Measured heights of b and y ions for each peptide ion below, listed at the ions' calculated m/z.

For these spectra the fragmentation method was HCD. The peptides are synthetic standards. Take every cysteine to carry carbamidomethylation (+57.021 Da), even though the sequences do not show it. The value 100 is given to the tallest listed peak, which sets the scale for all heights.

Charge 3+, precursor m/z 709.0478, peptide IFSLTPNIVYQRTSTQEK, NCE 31
mz 147.113 abund 4 y1
mz 261.160 abund 23 b2
mz 276.155 abund 4 y2
mz 348.192 abund 11 b3
mz 404.214 abund 3 y3
mz 505.262 abund 2 y4
mz 570.786 abund 2 y9++
mz 592.294 abund 2 y5
mz 620.320 abund 2 y10++
mz 676.862 abund 4 y11++
mz 693.341 abund 2 y6
mz 733.884 abund 4 y12++
mz 782.410 abund 100 y13++
mz 832.934 abund 37 y14++
mz 849.442 abund 4 y7
mz 889.476 abund 10 y15++
mz 932.992 abund 55 y16++
mz 977.501 abund 4 y8
mz 1006.526 abund 10 y17++
mz 1140.564 abund 14 y9
mz 1239.633 abund 14 y10
mz 1352.717 abund 3 y11
mz 1466.760 abund 3 y12
mz 1563.812 abund 9 y13

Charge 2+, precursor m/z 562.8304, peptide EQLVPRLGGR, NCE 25
mz 175.119 abund 15 y1
mz 258.108 abund 12 b2
mz 289.162 abund 3 y3
mz 328.204 abund 9 y6++
mz 371.193 abund 21 b3
mz 377.738 abund 7 y7++
mz 402.246 abund 5 y4
mz 434.280 abund 6 y8++
mz 470.261 abund 7 b4
mz 498.309 abund 100 y9++
mz 655.400 abund 20 y6
mz 723.415 abund 3 b6
mz 754.468 abund 2 y7
mz 867.552 abund 3 y8
mz 950.542 abund 5 b9

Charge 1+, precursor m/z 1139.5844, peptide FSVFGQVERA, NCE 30
mz 235.108 abund 9 b2
mz 246.156 abund 100 y2
mz 334.176 abund 22 b3
mz 474.267 abund 13 y4
mz 659.347 abund 13 y6
mz 666.325 abund 29 b6
mz 765.393 abund 14 b7
mz 806.416 abund 17 y7
mz 905.484 abund 9 y8
mz 1050.537 abund 61 b9

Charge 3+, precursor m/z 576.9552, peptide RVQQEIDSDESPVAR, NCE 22
mz 175.119 abund 8 y1
mz 221.642 abund 25 y4++
mz 246.156 abund 8 y2
mz 256.177 abund 7 b2
mz 256.651 abund 4 b4++
mz 265.158 abund 13 y5++
mz 321.172 abund 39 b5++
mz 377.714 abund 21 b6++
mz 384.235 abund 30 b3
mz 387.193 abund 6 y7++
mz 430.709 abund 16 y8++
mz 435.227 abund 23 b7++
mz 442.277 abund 97 y4
mz 478.743 abund 21 b8++
mz 488.223 abund 12 y9++
mz 512.294 abund 18 b4
mz 529.309 abund 85 y5
mz 536.257 abund 21 b9++
mz 544.765 abund 6 y10++
mz 600.778 abund 27 b10++
mz 641.337 abund 100 b5
mz 644.294 abund 20 b11++
mz 658.352 abund 47 y6
mz 673.315 abund 4 y12++
mz 754.421 abund 50 b6
mz 773.379 abund 33 y7
mz 860.411 abund 34 y8
mz 869.448 abund 35 b7
mz 956.480 abund 15 b8
mz 975.438 abund 58 y9
mz 1071.506 abund 12 b9
mz 1088.522 abund 3 y10
mz 1287.581 abund 7 b11